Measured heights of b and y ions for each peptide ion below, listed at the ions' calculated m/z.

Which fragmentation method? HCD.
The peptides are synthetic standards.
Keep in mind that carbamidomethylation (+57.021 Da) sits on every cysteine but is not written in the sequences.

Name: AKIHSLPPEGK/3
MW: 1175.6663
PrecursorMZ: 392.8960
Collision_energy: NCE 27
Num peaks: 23
147.113 5 y1
200.139 6 b2
204.134 25 y2
215.618 2 y4²⁺
225.645 4 b4²⁺
264.145 55 y5²⁺
269.161 11 b5²⁺
325.703 16 b6²⁺
333.177 4 y3
374.229 9 b7²⁺
422.756 2 b8²⁺
430.230 49 y4
432.732 10 y8²⁺
450.282 7 b4
487.277 1 b9²⁺
489.274 9 y9²⁺
527.282 100 y5
537.314 13 b5
553.322 6 y10²⁺
640.366 4 y6
650.398 11 b6
727.398 9 y7
864.457 1 y8

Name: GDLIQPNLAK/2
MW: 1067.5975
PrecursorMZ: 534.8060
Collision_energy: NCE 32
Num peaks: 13
147.113 4 y1
173.056 5 b2
218.150 8 y2
286.140 70 b3
331.234 6 y3
392.240 2 y7²⁺
399.224 8 b4
445.277 6 y4
527.282 2 b5
542.330 100 y5
670.388 27 y6
783.472 24 y7
896.556 3 y8

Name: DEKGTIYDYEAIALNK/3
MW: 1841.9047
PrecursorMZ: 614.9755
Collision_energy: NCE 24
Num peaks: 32
147.113 9 y1
245.077 4 b2
261.156 22 y2
279.684 3 y5²⁺
315.203 3 y6²⁺
373.172 3 b3
374.240 19 y3
379.724 2 y7²⁺
445.277 55 y4
461.256 14 y8²⁺
461.711 19 b8²⁺
531.241 6 b5
543.243 9 b9²⁺
558.361 52 y5
600.301 10 y10²⁺
607.764 22 b10²⁺
629.398 100 y6
643.283 15 b11²⁺
644.325 41 b6
699.825 6 b12²⁺
735.343 3 b13²⁺
758.441 51 y7
791.885 7 b14²⁺
799.925 4 y14²⁺
807.388 17 b7
864.446 3 y15²⁺
921.504 14 y8
922.415 65 b8
1036.531 12 y9
1085.479 14 b9
1214.521 5 b10
1285.558 11 b11

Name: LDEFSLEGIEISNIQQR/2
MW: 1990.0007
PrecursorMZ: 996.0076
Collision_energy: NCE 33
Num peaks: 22
175.119 15 y1
229.118 28 b2
303.178 10 y2
358.161 28 b3
431.236 28 y3
505.229 6 b4
544.320 9 y4
592.261 9 b5
658.363 16 y5
705.345 5 b6
745.395 57 y6
834.388 4 b7
858.479 43 y7
891.409 7 b8
987.522 93 y8
1004.494 2 b9
1100.606 21 y9
1133.536 2 b10
1157.627 100 y10
1286.670 58 y11
1399.754 16 y12
1486.786 16 y13

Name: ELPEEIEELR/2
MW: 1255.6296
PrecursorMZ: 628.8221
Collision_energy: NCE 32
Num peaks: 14
175.119 6 y1
243.134 7 b2
288.203 13 y2
340.187 3 b3
417.246 7 y3
469.229 5 b4
507.759 100 y8²⁺
546.288 19 y4
564.301 1 y9²⁺
598.272 2 b5
659.372 22 y5
788.415 42 y6
917.457 31 y7
1014.510 47 y8

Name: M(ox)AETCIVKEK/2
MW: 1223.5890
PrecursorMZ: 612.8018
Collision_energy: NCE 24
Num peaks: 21
147.113 33 y1
219.080 84 b2
276.155 37 y2
348.122 63 b3
404.250 54 y3
439.244 3 y7²⁺
449.170 16 b4
503.319 35 y4
503.766 17 y8²⁺
539.284 14 y9²⁺
539.749 9 b9²⁺
609.201 13 b5
616.403 14 y5
722.285 19 b6
776.433 36 y6
821.353 32 b7
877.481 100 y7
949.448 11 b8
1006.524 90 y8
1077.561 22 y9
1078.491 31 b9

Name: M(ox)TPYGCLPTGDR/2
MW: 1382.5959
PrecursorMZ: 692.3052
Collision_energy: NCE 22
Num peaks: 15
175.119 2 y1
249.090 36 b2
347.167 2 y3
509.206 4 b4
545.268 19 y5
566.228 2 b5
568.264 100 y10²⁺
618.788 2 y11²⁺
658.352 5 y6
726.259 2 b6
818.383 4 y7
839.343 6 b7
875.404 10 y8
1038.467 3 y9
1135.520 48 y10